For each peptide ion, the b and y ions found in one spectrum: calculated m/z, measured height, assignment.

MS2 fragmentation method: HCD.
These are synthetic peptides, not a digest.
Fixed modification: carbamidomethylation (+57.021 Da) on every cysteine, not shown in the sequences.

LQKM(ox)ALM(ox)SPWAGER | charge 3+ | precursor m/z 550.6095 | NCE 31
    pk 175.119 17 y1
    pk 242.150 26 b2
    pk 294.662 2 b5++
    pk 304.162 2 y2
    pk 309.653 2 y5++
    pk 351.204 5 b6++
    pk 358.180 68 y6++
    pk 361.183 26 y3
    pk 370.245 2 b3
    pk 401.696 8 y7++
    pk 424.722 5 b7++
    pk 432.220 60 y4
    pk 468.238 5 b8++
    pk 516.764 2 b9++
    pk 517.280 5 b4
    pk 531.755 1 y9++
    pk 588.317 8 b5
    pk 609.804 1 b10++
    pk 618.299 49 y5
    pk 673.833 4 b12++
    pk 701.401 8 b6
    pk 704.839 24 y12++
    pk 715.352 100 y6
    pk 768.869 5 y13++
    pk 802.384 49 y7
    pk 848.437 2 b7
    pk 935.469 5 b8
    pk 949.420 11 y8
    pk 1062.504 2 y9
    pk 1133.541 3 y10
    pk 1280.576 2 y11

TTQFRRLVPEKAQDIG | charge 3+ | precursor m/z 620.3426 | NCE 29
    pk 189.123 9 y2
    pk 452.262 9 b7++
    pk 501.796 27 b8++
    pk 614.844 64 b10++
    pk 678.891 36 b11++
    pk 714.410 36 b12++
    pk 764.933 18 y13++
    pk 778.439 64 b13++
    pk 835.952 100 b14++

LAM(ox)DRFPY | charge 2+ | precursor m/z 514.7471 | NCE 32
    pk 182.081 1 y1
    pk 185.128 36 b2
    pk 279.134 73 y2
    pk 302.150 3 b5++
    pk 332.164 4 b3
    pk 375.684 5 b6++
    pk 422.687 8 y6++
    pk 424.210 2 b7++
    pk 426.202 34 y3
    pk 458.205 9 y7++
    pk 582.303 19 y4
    pk 603.292 26 b5
    pk 697.330 62 y5
    pk 750.360 42 b6
    pk 844.366 100 y6
    pk 915.403 80 y7

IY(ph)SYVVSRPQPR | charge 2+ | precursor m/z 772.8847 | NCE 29
    pk 175.119 14 y1
    pk 272.172 50 y2
    pk 357.121 28 b2
    pk 370.712 22 y6++
    pk 420.246 100 y7++
    pk 444.153 13 b3
    pk 469.780 45 y8++
    pk 497.283 68 y4
    pk 551.312 33 y9++
    pk 594.828 63 y10++
    pk 607.216 32 b4
    pk 653.384 7 y5
    pk 706.285 29 b5
    pk 716.343 17 y11++
    pk 740.416 51 y6
    pk 805.353 15 b6
    pk 839.485 42 y7
    pk 938.553 3 y8
    pk 1048.486 31 b8
    pk 1273.598 36 b10

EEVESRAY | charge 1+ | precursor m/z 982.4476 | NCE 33
    pk 253.118 5 y2
    pk 259.092 31 b2
    pk 358.161 15 b3
    pk 487.203 12 b4
    pk 496.251 100 y4
    pk 724.362 53 y6
    pk 730.337 44 b6
    pk 801.374 15 b7
    pk 853.405 26 y7

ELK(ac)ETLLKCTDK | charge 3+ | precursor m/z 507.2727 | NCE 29
    pk 147.113 13 y1
    pk 262.140 2 y2
    pk 326.160 8 y5++
    pk 363.187 2 y3
    pk 382.702 8 y6++
    pk 439.244 13 y7++
    pk 489.768 40 y8++
    pk 523.218 16 y4
    pk 554.289 80 y9++
    pk 639.342 100 y10++
    pk 651.313 18 y5
    pk 695.884 8 y11++
    pk 764.397 15 y6
    pk 877.481 5 y7
    pk 978.529 8 y8

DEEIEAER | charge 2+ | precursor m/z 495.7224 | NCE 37
    pk 175.119 78 y1
    pk 245.077 83 b2
    pk 304.162 11 y2
    pk 374.119 22 b3
    pk 375.199 44 y3
    pk 504.241 100 y4
    pk 617.325 68 y5
    pk 746.368 73 y6

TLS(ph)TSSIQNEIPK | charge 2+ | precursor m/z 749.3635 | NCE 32
    pk 147.113 28 y1
    pk 215.139 27 b2
    pk 244.166 100 y2
    pk 357.250 9 y3
    pk 382.137 7 b3
    pk 728.394 24 y6
    pk 841.478 11 y7
    pk 928.510 24 y8
    pk 1015.542 30 y9
    pk 1116.589 13 y10
    pk 1283.588 15 y11

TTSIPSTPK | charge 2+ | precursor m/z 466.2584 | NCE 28
    pk 147.113 2 y1
    pk 203.103 39 b2
    pk 244.166 23 y2
    pk 265.153 8 y5++
    pk 290.135 6 b3
    pk 321.695 1 y6++
    pk 345.213 4 y3
    pk 403.219 1 b4
    pk 415.735 1 y8++
    pk 432.245 2 y4
    pk 529.298 100 y5
    pk 642.382 10 y6
    pk 729.414 65 y7
    pk 830.462 5 y8

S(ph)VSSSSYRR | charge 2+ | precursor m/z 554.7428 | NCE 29
    pk 175.119 23 y1
    pk 267.074 3 b2
    pk 291.161 3 y4++
    pk 334.677 8 y5++
    pk 378.193 16 y6++
    pk 421.709 76 y7++
    pk 471.244 100 y8++
    pk 494.283 3 y3
    pk 581.315 3 y4
    pk 668.347 4 y5
    pk 755.379 7 y6
    pk 842.411 7 y7
    pk 934.367 2 b8

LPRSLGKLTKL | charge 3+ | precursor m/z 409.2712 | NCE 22
    pk 132.102 9 y1
    pk 237.668 2 y4++
    pk 260.197 3 y2
    pk 301.715 2 y5++
    pk 330.226 3 y6++
    pk 361.245 4 y3
    pk 376.742 11 b7++
    pk 433.285 4 b8++
    pk 474.329 11 y4
    pk 483.808 3 b9++
    pk 508.335 2 y9++
    pk 547.856 35 b10++
    pk 556.861 100 y10++
    pk 567.361 4 b5
    pk 624.383 5 b6
    pk 659.445 2 y6
    pk 752.478 3 b7